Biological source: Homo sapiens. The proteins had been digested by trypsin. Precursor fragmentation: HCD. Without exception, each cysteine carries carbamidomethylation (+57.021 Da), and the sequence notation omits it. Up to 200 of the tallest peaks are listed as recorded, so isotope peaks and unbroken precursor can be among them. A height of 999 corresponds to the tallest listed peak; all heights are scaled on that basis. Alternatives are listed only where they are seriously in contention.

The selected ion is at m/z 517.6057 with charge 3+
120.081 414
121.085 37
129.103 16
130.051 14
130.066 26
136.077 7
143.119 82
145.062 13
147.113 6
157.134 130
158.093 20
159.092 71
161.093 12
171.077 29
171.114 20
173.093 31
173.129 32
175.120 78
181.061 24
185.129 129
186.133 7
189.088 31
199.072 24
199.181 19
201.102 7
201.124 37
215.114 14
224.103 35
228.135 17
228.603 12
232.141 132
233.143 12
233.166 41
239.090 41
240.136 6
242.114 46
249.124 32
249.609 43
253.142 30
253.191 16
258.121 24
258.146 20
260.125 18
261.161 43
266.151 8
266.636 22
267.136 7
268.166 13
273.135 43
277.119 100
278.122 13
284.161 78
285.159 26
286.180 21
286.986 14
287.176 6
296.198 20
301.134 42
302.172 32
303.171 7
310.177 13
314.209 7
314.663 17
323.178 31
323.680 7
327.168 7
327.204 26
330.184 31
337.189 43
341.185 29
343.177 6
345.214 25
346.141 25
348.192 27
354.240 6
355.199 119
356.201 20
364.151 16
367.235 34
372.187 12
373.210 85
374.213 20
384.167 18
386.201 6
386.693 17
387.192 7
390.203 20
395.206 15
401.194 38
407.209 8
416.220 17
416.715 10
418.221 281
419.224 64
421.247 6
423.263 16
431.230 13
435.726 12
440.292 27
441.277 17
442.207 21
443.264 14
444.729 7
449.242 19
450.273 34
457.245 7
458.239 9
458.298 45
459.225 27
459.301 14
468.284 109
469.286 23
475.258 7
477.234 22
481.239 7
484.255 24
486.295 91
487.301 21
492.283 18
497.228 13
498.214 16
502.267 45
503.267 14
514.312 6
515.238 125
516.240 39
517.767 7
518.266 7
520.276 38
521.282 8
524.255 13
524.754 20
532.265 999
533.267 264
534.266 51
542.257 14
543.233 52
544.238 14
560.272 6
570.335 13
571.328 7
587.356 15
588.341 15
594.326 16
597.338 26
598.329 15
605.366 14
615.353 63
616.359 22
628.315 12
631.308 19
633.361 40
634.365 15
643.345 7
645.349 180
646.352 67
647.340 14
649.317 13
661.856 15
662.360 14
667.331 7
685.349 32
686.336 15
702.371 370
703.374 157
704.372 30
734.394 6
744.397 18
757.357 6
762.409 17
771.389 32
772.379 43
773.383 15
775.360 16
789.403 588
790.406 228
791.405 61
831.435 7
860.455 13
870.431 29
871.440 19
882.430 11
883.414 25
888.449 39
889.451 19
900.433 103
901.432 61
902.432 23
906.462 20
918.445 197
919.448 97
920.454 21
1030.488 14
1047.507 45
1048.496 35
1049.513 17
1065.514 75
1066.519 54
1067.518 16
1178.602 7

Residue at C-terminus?
Arginine (R).

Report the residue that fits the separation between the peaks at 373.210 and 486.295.
The peaks are 113.085 apart, matching leucine or isoleucine (L/I) with residue mass 113.084.

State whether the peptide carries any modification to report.
Negative.

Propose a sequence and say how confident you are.
IATSLFESGINWGR, high

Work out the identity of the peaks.
  120.08 immonium F
  121.09 immonium F iso1
  143.12 internal-GI-CO
  145.06 internal-SG
  157.13 a2
  158.09 y1-NH3
  159.09 immonium W
  161.09 internal-TS-CO
  171.08 internal-TS-H2O
  171.11 internal-GI
  173.09 internal-AT
  173.13 internal-SL-CO
  175.12 y1
  185.13 b2
  186.13 b2 iso1
  189.09 internal-TS
  201.10 y3-NH3^2
  201.12 internal-SL
  215.11 y2-NH3
  228.14 internal-IN
  232.14 y2
  233.14 y2 iso1
  233.17 internal-LF-CO
  240.14 internal-SGI-H2O
  242.11 internal-ATS-H2O
  249.12 internal-FE-CO
  258.12 y4-NH3^2
  258.15 internal-SGI
  260.13 internal-ATS
  261.16 internal-LF
  266.64 y4^2
  267.14 y4^2 iso1
  268.17 b3-H2O
  277.12 internal-FE
  278.12 internal-FE iso1
  284.16 internal-TSL-H2O
  285.16 internal-GIN
  286.18 b3
  302.17 internal-TSL
  314.66 y5-NH3^2
  323.18 y5^2
  323.68 y5^2 iso1
  330.18 internal-SLF-H2O
  343.18 y6-NH3^2
  345.21 a4
  346.14 internal-FES-H2O
  348.19 internal-SLF
  355.20 b4-H2O
  356.20 b4-H2O iso1
  364.15 internal-FES
  372.19 internal-SGIN
  373.21 b4
  374.21 b4 iso1
  386.20 y7-H2O^2
  386.69 y7-NH3^2
  387.19 y7-NH3^2 iso1
  390.20 internal-LFE
  395.21 y7^2
  401.19 y3-NH3
  418.22 y3
  419.22 y3 iso1
  449.24 internal-TSLF
  458.30 a5
  459.30 a5 iso1
  468.28 b5-H2O
  469.29 b5-H2O iso1
  477.23 internal-SLFE
  486.30 b5
  487.30 b5 iso1
  515.24 y4-NH3
  516.24 y4-NH3 iso1
  524.26 y9-H2O^2
  532.27 y4
  533.27 y4 iso1
  534.27 y4 iso2
  605.37 a6
  615.35 b6-H2O
  616.36 b6-H2O iso1
  633.36 b6
  634.37 b6 iso1
  645.35 y5
  646.35 y5 iso1
  685.35 y6-NH3
  702.37 y6
  703.37 y6 iso1
  704.37 y6 iso2
  744.40 b7-H2O
  762.41 b7
  771.39 y7-H2O
  772.38 y7-NH3
  773.38 y7-NH3 iso1
  789.40 y7
  790.41 y7 iso1
  791.41 y7 iso2
  831.44 b8-H2O
  888.45 b9-H2O
  889.45 b9-H2O iso1
  900.43 y8-H2O
  901.43 y8-H2O iso1
  902.43 y8-H2O iso2
  906.46 b9
  918.45 y8
  919.45 y8 iso1
  920.45 y8 iso2
  1047.51 y9-H2O
  1048.50 y9-NH3
  1065.51 y9
  1066.52 y9 iso1
  1067.52 y9 iso2
  1178.60 y10

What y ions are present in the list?
y1, y2, y3, y4, y5, y6, y7, y8, y9 and y10.